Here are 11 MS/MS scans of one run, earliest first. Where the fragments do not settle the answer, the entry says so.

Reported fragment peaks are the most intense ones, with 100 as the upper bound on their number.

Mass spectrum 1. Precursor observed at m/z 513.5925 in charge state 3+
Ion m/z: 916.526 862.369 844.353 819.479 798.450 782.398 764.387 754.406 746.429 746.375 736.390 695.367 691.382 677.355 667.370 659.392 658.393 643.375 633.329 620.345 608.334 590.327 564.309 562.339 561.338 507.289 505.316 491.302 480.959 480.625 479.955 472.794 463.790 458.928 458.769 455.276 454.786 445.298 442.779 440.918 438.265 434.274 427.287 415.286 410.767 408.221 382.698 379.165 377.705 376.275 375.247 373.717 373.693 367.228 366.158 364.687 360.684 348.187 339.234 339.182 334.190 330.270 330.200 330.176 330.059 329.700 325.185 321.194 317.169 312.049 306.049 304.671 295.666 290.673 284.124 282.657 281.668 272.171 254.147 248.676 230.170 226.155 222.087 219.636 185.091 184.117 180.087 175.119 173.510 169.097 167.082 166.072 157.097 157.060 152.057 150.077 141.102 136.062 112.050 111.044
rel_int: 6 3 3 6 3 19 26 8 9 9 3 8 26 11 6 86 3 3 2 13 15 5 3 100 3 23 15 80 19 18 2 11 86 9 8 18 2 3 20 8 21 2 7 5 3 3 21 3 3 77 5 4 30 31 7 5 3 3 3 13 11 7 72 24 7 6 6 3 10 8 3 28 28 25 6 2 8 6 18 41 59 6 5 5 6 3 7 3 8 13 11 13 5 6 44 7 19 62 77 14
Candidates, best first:
1. [+229.1629]-HAS[+79.9663]TSSPADK[+229.1629] - probable
Calculated mass: 1537.7543 Da
Share of listed intensity explained: 41%
Bond coverage: 7 of 9
Annotated peaks: 184.12 (b1++), 219.64 (b2++), 230.17 (tag ion), 254.15 (b3-H3PO4++), 284.12 (internal PAD), 304.67 (b4-H3PO4++), 321.19 (y4-H2O++), 330.20 (y4++), 339.23 (a1), 348.19 (b5-H3PO4++), 367.23 (b1), 373.72 (y5++), 376.28 (y1), 438.27 (b2), 491.30 (y2), 507.29 (b3-H3PO4), 562.34 (y3), 608.33 (b4-H3PO4), 659.39 (y4), 695.37 (b5-H3PO4), 746.43 (y5), 782.40 (b6-H3PO4), 862.37 (b6-H2O)

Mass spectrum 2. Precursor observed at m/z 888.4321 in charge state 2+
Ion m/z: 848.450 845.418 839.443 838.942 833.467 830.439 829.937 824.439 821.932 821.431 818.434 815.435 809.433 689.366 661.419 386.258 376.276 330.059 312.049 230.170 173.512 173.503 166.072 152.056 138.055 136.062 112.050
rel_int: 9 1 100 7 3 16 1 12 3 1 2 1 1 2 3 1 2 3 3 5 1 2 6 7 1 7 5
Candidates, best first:
1. [+229.1629]-GVSSES[+79.9663]SGDREK[+229.1629] - possible
2. [+229.1629]-GVSSESS[+79.9663]GDREK[+229.1629] - possible
The site of the modification is ambiguous.
Annotated peaks for the leading candidate: 230.17 (tag ion), 376.28 (y1), 386.26 (b2), 661.42 (y3), 689.37 (b5), 833.47 (y5), 839.44 (precursor-H3PO4++), 845.42 (b7-H3PO4)

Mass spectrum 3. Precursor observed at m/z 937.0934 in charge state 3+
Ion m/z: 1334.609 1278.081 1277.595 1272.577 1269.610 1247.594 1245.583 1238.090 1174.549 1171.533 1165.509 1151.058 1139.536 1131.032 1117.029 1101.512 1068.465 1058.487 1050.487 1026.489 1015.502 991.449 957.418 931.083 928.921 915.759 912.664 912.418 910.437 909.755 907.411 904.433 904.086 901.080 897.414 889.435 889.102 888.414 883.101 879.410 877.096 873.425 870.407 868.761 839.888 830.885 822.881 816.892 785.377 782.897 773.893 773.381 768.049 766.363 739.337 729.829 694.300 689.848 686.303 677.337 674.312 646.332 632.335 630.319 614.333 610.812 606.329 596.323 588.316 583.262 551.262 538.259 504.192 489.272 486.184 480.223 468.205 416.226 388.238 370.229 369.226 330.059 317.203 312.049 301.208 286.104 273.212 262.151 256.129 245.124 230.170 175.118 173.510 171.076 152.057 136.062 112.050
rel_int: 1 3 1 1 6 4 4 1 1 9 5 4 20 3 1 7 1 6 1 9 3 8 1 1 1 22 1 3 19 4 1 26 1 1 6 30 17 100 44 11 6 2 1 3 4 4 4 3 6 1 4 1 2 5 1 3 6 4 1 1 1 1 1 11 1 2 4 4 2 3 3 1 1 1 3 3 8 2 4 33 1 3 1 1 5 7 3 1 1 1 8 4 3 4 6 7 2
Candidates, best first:
1. [+229.1629]-AS[+79.9663]PEPQRENASPAPGTTAEEAM[+15.9949]SR - confident
Calculated mass: 2808.2589 Da
Share of listed intensity explained: 37%
Bond coverage: 9 of 23
Annotated peaks: 175.12 (y1), 230.17 (tag ion), 245.12 (y2-NH3), 256.13 (internal ASP), 262.15 (y2), 273.21 (a1), 301.21 (b1), 370.23 (b2-H3PO4), 416.23 (y4-CH4SO), 468.21 (b2), 480.22 (y4), 489.27 (b7-H3PO4++), 538.26 (b7++), 551.26 (y11-CH4SO++), 583.26 (y11++), 596.32 (b4-H3PO4), 610.81 (b9-H3PO4++), 646.33 (b10-H3PO4++), 674.31 (y6-CH4SO), 689.85 (b11-H3PO4++), 694.30 (b4), 729.83 (b11-H2O++), 773.89 (b13-H3PO4++), 822.88 (b13++), 904.43 (precursor-H3PO4+++), 915.76 (precursor-CH4SO+++), 931.08 (precursor-H2O+++), 1026.49 (y20-CH4SO++), 1058.49 (y20++), 1068.47 (y10), 1101.51 (y11-CH4SO), 1139.54 (y22-CH4SO++), 1165.51 (y11), 1171.53 (y22++), 1269.61 (y13-CH4SO)

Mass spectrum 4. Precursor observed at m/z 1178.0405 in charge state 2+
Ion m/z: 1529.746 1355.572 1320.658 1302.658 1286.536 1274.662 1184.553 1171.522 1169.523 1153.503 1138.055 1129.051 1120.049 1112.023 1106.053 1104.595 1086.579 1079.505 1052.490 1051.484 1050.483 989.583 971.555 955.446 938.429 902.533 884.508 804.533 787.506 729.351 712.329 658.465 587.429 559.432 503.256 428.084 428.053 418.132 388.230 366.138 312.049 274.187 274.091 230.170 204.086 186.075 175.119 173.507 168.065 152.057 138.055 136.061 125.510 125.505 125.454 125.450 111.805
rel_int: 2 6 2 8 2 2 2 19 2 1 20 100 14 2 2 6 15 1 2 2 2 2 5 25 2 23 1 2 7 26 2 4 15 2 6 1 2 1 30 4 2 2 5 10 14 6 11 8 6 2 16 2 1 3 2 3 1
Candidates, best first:
1. [+229.1629]-K[+229.1629]AEDS[+79.9663]DSEPEPEDNVR - confident
Calculated mass: 2354.0681 Da
Share of listed intensity explained: 70%
Bond coverage: 12 of 15
Annotated peaks: 175.12 (y1), 230.17 (tag ion), 274.19 (y2), 388.23 (y3), 503.26 (y4), 559.43 (a1), 587.43 (b1), 658.47 (b2), 712.33 (y6-NH3), 729.35 (y6), 787.51 (b3), 902.53 (b4), 955.45 (y8), 971.56 (b5-H3PO4), 1086.58 (b6-H3PO4), 1129.05 (precursor-H3PO4++), 1153.50 (y10-H2O), 1169.52 (precursor-NH3++), 1171.52 (y10), 1184.55 (b6), 1286.54 (y11), 1302.66 (b8-H3PO4), 1355.57 (y12-H3PO4)

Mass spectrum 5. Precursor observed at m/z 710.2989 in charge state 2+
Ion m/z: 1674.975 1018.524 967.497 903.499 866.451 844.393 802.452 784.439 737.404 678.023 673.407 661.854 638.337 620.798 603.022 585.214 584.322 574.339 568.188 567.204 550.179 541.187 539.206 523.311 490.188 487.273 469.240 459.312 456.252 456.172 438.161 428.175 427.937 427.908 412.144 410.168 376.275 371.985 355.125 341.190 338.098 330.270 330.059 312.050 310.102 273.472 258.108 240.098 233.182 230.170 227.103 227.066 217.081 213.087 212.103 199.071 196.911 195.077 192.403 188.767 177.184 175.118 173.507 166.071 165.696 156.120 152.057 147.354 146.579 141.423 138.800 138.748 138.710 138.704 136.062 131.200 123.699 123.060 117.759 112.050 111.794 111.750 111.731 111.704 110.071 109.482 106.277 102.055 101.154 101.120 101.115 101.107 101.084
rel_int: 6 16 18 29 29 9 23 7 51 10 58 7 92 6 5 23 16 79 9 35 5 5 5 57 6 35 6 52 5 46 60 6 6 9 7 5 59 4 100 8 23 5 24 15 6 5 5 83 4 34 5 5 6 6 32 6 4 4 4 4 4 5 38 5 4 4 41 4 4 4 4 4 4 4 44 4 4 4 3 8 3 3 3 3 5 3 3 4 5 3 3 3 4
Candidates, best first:
1. [+42.0106]-S[+79.9663]QDTEVDM[+15.9949]K[+229.1629] - confident
Calculated mass: 1418.5839 Da
Share of listed intensity explained: 55%
Bond coverage: 6 of 8
Annotated peaks: 102.06 (immonium E), 230.17 (tag ion), 240.10 (b2-H3PO4), 355.13 (b3-H3PO4), 376.28 (y1), 456.17 (b4-H3PO4), 459.31 (y2-CH4SO), 523.31 (y2), 574.34 (y3-CH4SO), 585.21 (b5-H3PO4), 638.34 (y3), 673.41 (y4-CH4SO), 737.40 (y4), 802.45 (y5-CH4SO), 866.45 (y5), 903.50 (y6-CH4SO), 967.50 (y6), 1018.52 (y7-CH4SO)

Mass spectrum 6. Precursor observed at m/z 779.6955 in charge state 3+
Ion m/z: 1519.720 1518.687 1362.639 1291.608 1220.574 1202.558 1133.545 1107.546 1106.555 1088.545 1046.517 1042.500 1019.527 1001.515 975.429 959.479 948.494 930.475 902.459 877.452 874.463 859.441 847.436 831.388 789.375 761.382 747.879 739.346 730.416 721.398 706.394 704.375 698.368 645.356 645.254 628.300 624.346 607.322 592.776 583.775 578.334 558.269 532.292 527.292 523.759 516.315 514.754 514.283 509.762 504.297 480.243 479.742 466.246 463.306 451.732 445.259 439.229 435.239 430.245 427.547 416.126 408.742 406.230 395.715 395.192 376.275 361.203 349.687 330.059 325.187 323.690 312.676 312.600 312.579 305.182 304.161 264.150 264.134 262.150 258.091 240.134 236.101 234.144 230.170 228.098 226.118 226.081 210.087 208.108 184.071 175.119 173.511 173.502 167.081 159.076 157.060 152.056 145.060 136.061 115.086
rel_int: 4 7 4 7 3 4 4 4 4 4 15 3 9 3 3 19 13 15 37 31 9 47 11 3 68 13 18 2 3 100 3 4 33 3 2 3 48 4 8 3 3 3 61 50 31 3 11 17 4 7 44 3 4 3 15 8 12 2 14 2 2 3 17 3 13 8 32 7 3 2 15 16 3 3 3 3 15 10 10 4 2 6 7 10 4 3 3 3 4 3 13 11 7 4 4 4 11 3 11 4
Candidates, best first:
1. [+229.1629]-AGSSPC[+57.0215]LGSSSAASS[+79.9663]PPPPASR - probable
2. [+229.1629]-AGSSPC[+57.0215]LGSSSAAS[+79.9663]SPPPPASR - unlikely
The site of the modification is ambiguous.
Calculated mass: 2336.0671 Da
Share of listed intensity explained: 58%
Bond coverage: 16 of 21
Annotated peaks for the leading candidate: 145.06 (internal GS), 159.08 (internal SA), 175.12 (y1), 230.17 (tag ion), 258.09 (internal PC[+57.0215]), 262.15 (y2), 264.15 (y5++), 304.16 (y6-NH3++), 312.68 (y6++), 361.20 (y7++), 395.72 (y8-H3PO4++), 430.25 (y4), 439.23 (y9-H3PO4++), 445.26 (b3), 504.30 (a4), 514.28 (b4-H2O), 527.29 (y5), 532.29 (b4), 607.32 (y6-NH3), 624.35 (y6), 704.38 (y7-NH3), 721.40 (y7), 761.38 (a6), 789.38 (b6), 874.46 (a7), 877.45 (y9-H3PO4), 902.46 (b7), 948.49 (y10-H3PO4), 959.48 (b8), 975.43 (y9), 1019.53 (y11-H3PO4), 1046.52 (b9), 1106.56 (y12-H3PO4), 1133.55 (b10), 1202.56 (b11-H2O), 1220.57 (b11), 1291.61 (b12), 1362.64 (b13)

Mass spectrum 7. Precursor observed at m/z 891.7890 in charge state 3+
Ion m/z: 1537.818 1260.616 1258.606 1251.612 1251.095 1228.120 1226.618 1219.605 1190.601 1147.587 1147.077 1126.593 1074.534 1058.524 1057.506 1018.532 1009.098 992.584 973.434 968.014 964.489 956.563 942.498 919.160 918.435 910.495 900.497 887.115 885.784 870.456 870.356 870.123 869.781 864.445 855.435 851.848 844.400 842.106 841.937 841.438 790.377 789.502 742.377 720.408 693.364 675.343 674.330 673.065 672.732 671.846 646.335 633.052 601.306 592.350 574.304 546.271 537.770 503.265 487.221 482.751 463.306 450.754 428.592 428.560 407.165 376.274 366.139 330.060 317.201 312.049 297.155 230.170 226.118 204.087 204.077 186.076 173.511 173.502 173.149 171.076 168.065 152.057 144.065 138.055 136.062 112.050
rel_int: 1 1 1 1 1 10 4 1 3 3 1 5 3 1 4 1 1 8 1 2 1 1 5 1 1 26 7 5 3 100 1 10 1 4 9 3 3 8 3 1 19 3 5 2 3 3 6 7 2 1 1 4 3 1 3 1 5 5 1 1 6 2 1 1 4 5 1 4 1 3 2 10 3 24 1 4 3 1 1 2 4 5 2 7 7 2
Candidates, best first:
1. [+229.1629]-SGEATDGARPQALPEPM[+15.9949]QESK[+229.1629] - confident
Calculated mass: 2672.3481 Da
Share of listed intensity explained: 53%
Bond coverage: 12 of 20
Annotated peaks: 230.17 (tag ion), 317.20 (b1), 376.27 (y1), 450.75 (y6-CH4SO++), 463.31 (y2), 482.75 (y6++), 503.27 (b3), 537.77 (b9++), 574.30 (b4), 592.35 (y3), 675.34 (b5), 720.41 (y4), 790.38 (b6), 855.44 (b15++), 870.46 (precursor-CH4SO+++), 885.78 (precursor-H2O+++), 900.50 (y6-CH4SO), 910.50 (y15-CH4SO++), 918.44 (b8), 942.50 (y15++), 964.49 (y6), 1057.51 (b9-NH3), 1074.53 (b9), 1126.59 (y8-CH4SO)

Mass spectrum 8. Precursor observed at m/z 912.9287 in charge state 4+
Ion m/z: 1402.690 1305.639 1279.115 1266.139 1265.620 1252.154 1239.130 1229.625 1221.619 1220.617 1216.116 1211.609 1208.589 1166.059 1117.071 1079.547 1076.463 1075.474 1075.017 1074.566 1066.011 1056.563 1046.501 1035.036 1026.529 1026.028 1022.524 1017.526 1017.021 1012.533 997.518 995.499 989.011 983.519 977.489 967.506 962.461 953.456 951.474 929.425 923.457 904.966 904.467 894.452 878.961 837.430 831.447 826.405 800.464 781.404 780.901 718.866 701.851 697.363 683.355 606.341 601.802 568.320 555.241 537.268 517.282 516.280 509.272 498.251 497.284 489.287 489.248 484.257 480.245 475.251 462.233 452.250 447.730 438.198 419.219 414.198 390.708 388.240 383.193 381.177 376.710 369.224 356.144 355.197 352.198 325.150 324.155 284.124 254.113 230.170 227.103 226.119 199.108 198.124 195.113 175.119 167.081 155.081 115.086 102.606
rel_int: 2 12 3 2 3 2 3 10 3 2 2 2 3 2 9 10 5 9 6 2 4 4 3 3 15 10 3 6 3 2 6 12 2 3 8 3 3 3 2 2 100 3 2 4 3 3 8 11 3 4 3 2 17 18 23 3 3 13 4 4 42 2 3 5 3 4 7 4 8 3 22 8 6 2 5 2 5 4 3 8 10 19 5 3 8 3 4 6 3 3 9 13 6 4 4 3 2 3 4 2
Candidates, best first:
1. [+229.1629]-GTEPS[+79.9663]PGGTPQPSRPVS[+79.9663]PAGPPEGVPEEAQPPR - probable
Calculated mass: 3647.6861 Da
Share of listed intensity explained: 69%
Bond coverage: 15 of 32
Annotated peaks: 155.08 (internal PG), 175.12 (y1), 195.11 (internal PP), 198.12 (internal PQ-CO), 199.11 (internal TP), 226.12 (internal PQ), 227.10 (internal EP), 230.17 (tag ion), 284.12 (internal PEG), 324.16 (internal PPE), 352.20 (y3-NH3), 356.14 (internal PEE), 369.22 (y3), 381.18 (internal GPPE), 383.19 (internal PEGV), 388.24 (b2), 462.23 (y8++), 480.25 (internal PPEGV), 489.29 (a3), 497.28 (y4), 517.28 (b3), 555.24 (internal PEEAQ), 568.32 (y5), 683.36 (b5-H3PO4), 697.36 (y6), 701.85 (y13++), 780.90 (b14-H3PO4++), 781.40 (b14-H3PO4++ iso1), 826.41 (y7), 837.43 (b7-H3PO4), 878.96 (b16-H3PO4++), 894.45 (b8-H3PO4), 923.46 (y8), 962.46 (b17-H3PO4++), 995.50 (b9-H3PO4), 1022.52 (y9), 1046.50 (b19-H3PO4++), 1075.02 (b20-H3PO4++), 1075.47 (b9-H2O), 1079.55 (y10), 1117.07 (y22-H3PO4++), 1166.06 (y22++), 1208.59 (y11), 1220.62 (b11-H3PO4), 1221.62 (b11-H3PO4 iso1), 1229.63 (y24-H3PO4++), 1305.64 (y12), 1402.69 (y13)

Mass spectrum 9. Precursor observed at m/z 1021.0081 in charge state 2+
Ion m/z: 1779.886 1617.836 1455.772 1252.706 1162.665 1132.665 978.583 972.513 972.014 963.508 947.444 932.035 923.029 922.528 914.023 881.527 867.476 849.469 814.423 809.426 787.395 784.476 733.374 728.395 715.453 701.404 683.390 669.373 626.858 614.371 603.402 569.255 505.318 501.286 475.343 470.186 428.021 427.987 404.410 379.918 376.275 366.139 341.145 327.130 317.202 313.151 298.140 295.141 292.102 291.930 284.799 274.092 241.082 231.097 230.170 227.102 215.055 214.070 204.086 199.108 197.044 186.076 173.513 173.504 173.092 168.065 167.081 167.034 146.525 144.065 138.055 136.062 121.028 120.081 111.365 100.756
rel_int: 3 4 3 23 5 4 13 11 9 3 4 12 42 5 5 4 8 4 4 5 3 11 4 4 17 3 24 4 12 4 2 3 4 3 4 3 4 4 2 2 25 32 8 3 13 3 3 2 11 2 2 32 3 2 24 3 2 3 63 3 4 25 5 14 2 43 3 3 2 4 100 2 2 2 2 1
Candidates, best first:
1. [+229.1629]-SPSLS[+79.9663]PSPPS[+79.9663]PLEK[+229.1629] - probable
Calculated mass: 2039.9987 Da
Share of listed intensity explained: 24%
Bond coverage: 6 of 13
Annotated peaks: 230.17 (tag ion), 317.20 (b1), 376.28 (y1), 501.29 (b3), 505.32 (y2), 614.37 (b4), 683.39 (b5-H3PO4), 715.45 (y4), 784.48 (y5-H3PO4), 867.48 (b7-H3PO4), 881.53 (y6-H3PO4), 947.44 (b7-H2O), 972.01 (precursor-H3PO4++), 972.51 (precursor-H3PO4++ iso1), 978.58 (y7-H3PO4), 1162.67 (y9-H3PO4)

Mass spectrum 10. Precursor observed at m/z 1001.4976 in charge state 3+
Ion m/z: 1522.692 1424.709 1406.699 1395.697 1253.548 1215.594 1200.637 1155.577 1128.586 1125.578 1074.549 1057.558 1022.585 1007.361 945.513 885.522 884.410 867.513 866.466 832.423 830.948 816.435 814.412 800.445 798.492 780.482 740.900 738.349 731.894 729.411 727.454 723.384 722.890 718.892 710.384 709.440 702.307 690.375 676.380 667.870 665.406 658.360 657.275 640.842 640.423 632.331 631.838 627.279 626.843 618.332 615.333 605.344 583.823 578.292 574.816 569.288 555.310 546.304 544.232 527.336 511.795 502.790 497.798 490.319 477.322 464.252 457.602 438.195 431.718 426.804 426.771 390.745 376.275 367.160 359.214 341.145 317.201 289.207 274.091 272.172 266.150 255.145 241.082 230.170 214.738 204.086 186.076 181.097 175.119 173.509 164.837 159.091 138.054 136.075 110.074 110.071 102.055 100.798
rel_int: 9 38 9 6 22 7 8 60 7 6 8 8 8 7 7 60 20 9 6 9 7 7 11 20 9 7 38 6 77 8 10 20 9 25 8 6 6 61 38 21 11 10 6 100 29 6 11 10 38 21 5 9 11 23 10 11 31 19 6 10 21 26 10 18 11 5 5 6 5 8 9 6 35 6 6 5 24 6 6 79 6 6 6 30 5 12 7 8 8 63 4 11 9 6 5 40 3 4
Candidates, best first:
1. [+229.1629]-SPLLSASHSGNVTPTAPPYLQESS[+79.9663]PR - probable
2. [+229.1629]-SPLLSASHSGNVTPTAPPYLQES[+79.9663]SPR - unlikely
The site of the modification is ambiguous.
Calculated mass: 3001.4749 Da
Share of listed intensity explained: 59%
Bond coverage: 15 of 25
Annotated peaks for the leading candidate: 102.06 (immonium E), 110.07 (immonium H), 136.08 (immonium Y), 175.12 (y1), 230.17 (tag ion), 255.15 (y2-NH3), 266.15 (internal APP), 272.17 (y2), 289.21 (a1), 317.20 (b1), 464.25 (internal PTAPP), 502.79 (b8-H2O++), 511.80 (b8++), 527.34 (b3), 546.30 (b9-H2O++), 555.31 (b9++), 574.82 (b10-H2O++), 578.29 (y10-H3PO4++), 583.82 (b10++), 627.28 (y10++), 631.84 (b11-H2O++), 632.33 (b11-NH3++), 640.42 (b4), 640.84 (b11++), 690.38 (b12++), 709.44 (b5-H2O), 727.45 (b5), 731.89 (b13-H2O++), 740.90 (b13++), 780.48 (b6-H2O), 798.49 (b6), 830.95 (b15-H2O++), 866.47 (b16-H2O++), 867.51 (b7-H2O), 885.52 (b7), 1022.59 (b8), 1155.58 (y10-H3PO4), 1253.55 (y10), 1424.71 (y13-H3PO4), 1522.69 (y13)

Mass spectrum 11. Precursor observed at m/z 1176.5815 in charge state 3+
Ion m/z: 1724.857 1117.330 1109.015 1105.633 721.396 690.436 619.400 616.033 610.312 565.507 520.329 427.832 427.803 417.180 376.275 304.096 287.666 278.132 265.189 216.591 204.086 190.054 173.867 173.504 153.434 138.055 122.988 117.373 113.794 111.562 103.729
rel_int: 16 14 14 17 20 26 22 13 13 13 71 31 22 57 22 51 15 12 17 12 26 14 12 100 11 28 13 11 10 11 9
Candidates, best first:
1. [+42.0106]-M[+15.9949]NLASQSGEAGAGQLLFANFNQDNTSLAVGSK[+229.1629] - probable
Calculated mass: 3526.7201 Da
Share of listed intensity explained: 39%
Bond coverage: 8 of 31
Annotated peaks: 190.05 (b1), 304.10 (b2), 376.28 (y1), 417.18 (b3), 520.33 (y3), 619.40 (y4), 690.44 (y5), 1105.63 (y9)

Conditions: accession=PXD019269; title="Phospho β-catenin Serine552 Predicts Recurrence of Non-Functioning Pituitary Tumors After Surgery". The specimen is from Homo sapiens. Sample conditions: material: pituitary tumour tissue; clinical group: non-functioning pituitary tumour; extract: TiO2 phosphopeptide enrichment; tmt channels: non-invasive/non-recurrent (126), invasive (127, 129), recurrent (130); fraction: bRPLC fraction 9. Proteins were cut into peptides with trypsin. Spectra were acquired by HCD fragmentation; the instrument was LTQ Orbitrap.